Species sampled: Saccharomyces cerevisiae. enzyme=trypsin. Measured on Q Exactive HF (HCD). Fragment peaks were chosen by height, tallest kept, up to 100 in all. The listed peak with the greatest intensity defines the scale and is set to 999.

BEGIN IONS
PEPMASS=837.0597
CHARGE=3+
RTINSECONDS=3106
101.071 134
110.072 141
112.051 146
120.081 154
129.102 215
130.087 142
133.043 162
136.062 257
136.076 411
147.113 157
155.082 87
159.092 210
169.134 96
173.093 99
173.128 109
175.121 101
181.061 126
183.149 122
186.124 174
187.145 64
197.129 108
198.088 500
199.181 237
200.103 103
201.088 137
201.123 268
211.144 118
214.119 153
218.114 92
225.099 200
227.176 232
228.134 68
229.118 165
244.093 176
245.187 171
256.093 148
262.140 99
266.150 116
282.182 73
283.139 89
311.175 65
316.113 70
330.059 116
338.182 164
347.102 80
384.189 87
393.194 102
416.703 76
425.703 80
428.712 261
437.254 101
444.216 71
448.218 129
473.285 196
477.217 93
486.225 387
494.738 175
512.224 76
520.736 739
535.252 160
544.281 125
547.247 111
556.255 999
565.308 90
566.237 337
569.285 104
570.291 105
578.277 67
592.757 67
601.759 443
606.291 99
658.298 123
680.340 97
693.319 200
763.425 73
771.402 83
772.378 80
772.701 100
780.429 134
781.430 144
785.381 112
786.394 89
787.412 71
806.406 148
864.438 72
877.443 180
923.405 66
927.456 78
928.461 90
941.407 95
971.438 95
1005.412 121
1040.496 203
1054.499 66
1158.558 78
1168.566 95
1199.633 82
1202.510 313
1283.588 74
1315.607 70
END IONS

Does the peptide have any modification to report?
Yes, carbamidomethylation on C7.

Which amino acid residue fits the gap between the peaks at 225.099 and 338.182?
The difference is 113.083, which corresponds to leucine or isoleucine (L/I), residue mass 113.084.

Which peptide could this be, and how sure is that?
SHIVQDC[Carbamidomethyl]TLTADGAYALSASWDK
Confidence: 0.99

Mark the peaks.
147.113 -> y1 | 262.140 -> y2 | 448.218 -> y3 | 535.252 -> y4 | 606.291 -> y5 | 693.319 -> y6 | 806.406 -> y7 | 877.443 -> y8 | 1040.496 -> y9 | 1168.566 -> y11 | 1283.588 -> y12 | 225.099 -> b2 | 338.182 -> b3 | 437.254 -> b4 | 565.308 -> b5 | 680.340 -> b6 | 941.407 -> b8 | 1054.499 -> b9 | 578.277 -> b10 2+ | 129.102 -> y1-H2O | 130.087 -> y1-NH3 | 923.405 -> b8-H2O | 244.093 -> internal ADG | 101.071 -> imm(Q) | 110.072 -> imm(H) | 133.043 -> imm(C(cam)) | 136.076 -> imm(Y) | 159.092 -> imm(W)

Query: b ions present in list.
b2, b3, b4, b5, b6, b8, b9 and b10.